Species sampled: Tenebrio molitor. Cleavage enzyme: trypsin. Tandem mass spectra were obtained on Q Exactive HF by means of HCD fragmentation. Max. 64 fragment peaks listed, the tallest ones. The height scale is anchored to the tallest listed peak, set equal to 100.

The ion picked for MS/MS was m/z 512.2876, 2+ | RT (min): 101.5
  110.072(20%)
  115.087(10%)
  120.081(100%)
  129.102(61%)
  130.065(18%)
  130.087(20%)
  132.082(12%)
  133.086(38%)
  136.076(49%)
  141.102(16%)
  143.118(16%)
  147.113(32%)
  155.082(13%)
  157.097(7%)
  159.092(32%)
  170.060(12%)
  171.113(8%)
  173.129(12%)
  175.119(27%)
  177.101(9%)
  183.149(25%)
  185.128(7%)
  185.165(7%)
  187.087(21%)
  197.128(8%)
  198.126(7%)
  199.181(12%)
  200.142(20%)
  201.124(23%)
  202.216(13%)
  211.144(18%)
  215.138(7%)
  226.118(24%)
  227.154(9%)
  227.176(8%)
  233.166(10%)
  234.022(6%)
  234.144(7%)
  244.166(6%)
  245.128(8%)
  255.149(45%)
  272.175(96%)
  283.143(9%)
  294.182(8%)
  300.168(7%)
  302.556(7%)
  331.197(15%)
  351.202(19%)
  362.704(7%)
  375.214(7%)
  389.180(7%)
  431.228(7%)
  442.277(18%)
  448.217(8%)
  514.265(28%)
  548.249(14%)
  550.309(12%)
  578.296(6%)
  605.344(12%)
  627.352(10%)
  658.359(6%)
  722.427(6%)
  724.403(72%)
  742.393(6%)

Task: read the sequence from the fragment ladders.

The uncharged mass of the precursor at m/z 512.2876 (2+) is 1022.561 Da.

The y ions, taken from the C-terminus, build up from water plus a proton (19.018):
y1 147.113: +128.095 = K
y2 294.182: +147.069 = F
y3 351.202: +57.020 = G
y4 514.265: +163.063 = Y
y5 627.352: +113.087 = L/I
y6 724.403: +97.051 = P
From: last y ion; to: whole peptide (MH+); difference: 299.16 = possibly L/I + W

Result: [299.16]PLYGFK, incomplete where a mass is shown. Any L could be I.

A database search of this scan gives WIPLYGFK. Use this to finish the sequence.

299.16 Da is WI, whose residues add up to 299.163.
Its calculated mass is 1022.559 Da, and the precursor gives 1022.561.

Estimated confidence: 99%
Matched peaks:
147.113: y1+
294.182: y2+
351.202: y3+
514.265: y4+
627.352: y5+
724.403: y6+
362.704: y6++
300.168: b2+
129.102: y1-H2O+
130.087: y1-NH3+
272.175: a2+
183.149: int(IP-CO)
211.144: int(IP)
431.228: int(PLYG)
578.296: int(PLYGF)
120.081: imm F
136.076: imm Y
159.092: imm W